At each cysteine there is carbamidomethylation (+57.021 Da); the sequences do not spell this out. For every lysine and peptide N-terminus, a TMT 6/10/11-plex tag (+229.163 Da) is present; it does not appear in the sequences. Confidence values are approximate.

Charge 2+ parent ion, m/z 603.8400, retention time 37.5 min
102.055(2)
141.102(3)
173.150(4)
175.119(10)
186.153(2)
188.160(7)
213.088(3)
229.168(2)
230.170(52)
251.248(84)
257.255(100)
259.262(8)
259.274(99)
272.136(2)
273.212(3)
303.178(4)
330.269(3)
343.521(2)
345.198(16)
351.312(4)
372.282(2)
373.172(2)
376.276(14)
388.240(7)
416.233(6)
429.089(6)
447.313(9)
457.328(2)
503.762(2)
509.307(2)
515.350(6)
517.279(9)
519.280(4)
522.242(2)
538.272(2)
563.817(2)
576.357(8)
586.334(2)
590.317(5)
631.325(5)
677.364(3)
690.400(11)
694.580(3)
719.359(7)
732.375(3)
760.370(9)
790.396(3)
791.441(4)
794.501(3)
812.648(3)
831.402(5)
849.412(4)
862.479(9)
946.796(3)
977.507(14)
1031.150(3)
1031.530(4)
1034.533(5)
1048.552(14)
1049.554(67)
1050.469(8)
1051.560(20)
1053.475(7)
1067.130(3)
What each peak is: 230.17 = intact tag, 345.20 = b_1, 376.28 = y_1, 690.40 = y_4, 447.31 = y_2, 760.37 = b_5, 517.28 = b_3, 862.48 = y_6, 576.36 = y_3, 388.24 = a_2, 416.23 = b_2, 631.33 = b_4, 831.40 = b_6, 791.44 = y_5, 732.38 = a_5, 102.06 = imm. E
Possible sequences: {"DATNEAK": "very high"}
PTMs: only the fixed ones
Calculated monoisotopic mass: 1205.6658 Da
Precursor mass error: -0.3 ppm
Cleavages seen: 6 of 6
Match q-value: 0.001
Order taken from the database: none

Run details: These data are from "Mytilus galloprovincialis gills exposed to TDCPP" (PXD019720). Source organism: Mytilus galloprovincialis. Proteolysis was carried out with trypsin. Instrument | LTQ Orbitrap Elite.